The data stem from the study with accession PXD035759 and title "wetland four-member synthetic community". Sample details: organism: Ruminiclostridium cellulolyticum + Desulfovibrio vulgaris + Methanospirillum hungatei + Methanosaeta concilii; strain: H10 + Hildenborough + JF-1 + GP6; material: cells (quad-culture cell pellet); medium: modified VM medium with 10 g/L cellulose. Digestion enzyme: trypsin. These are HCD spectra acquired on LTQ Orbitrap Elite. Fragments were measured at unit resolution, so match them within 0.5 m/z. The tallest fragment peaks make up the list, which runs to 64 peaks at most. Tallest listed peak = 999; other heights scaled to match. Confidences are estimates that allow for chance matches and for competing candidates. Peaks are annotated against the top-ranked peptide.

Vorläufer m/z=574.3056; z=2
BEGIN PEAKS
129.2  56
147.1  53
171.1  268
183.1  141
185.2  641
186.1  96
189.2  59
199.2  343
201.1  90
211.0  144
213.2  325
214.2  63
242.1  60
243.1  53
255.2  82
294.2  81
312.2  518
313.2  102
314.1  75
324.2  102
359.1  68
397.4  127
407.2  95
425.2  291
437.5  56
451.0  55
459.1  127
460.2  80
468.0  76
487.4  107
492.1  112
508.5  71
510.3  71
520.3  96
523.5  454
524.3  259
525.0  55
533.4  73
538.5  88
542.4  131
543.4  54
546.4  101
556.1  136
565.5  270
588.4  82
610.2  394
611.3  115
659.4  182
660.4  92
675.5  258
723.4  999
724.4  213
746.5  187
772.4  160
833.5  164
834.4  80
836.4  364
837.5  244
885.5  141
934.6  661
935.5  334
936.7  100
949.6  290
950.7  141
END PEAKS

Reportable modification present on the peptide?
Affirmative: oxidation on M8.

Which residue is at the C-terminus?
That is lysine (K).

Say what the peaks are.
| m/z | ion |
|---|---|
| 129.2 | y1-H2O |
| 147.1 | y1 |
| 171.1 | a2 |
| 199.2 | b2 |
| 294.2 | b3-H2O |
| 312.2 | b3 |
| 397.4 | a4 |
| 407.2 | b4-H2O |
| 425.2 | b4 |
| 520.3 | b5-H2O |
| 523.5 | y5 |
| 538.5 | b5 |
| 565.5 | precursor-H2O++ |
| 610.2 | y6 |
| 611.3 | y6 M+1 |
| 723.4 | y7 |
| 724.4 | y7 M+1 |
| 836.4 | y8 |
| 837.5 | y8 M+1 |
| 949.6 | y9 |
| 950.7 | y9 M+1 |

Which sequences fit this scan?
TPLIISGM(+15.99)GDK
Match confidence: very high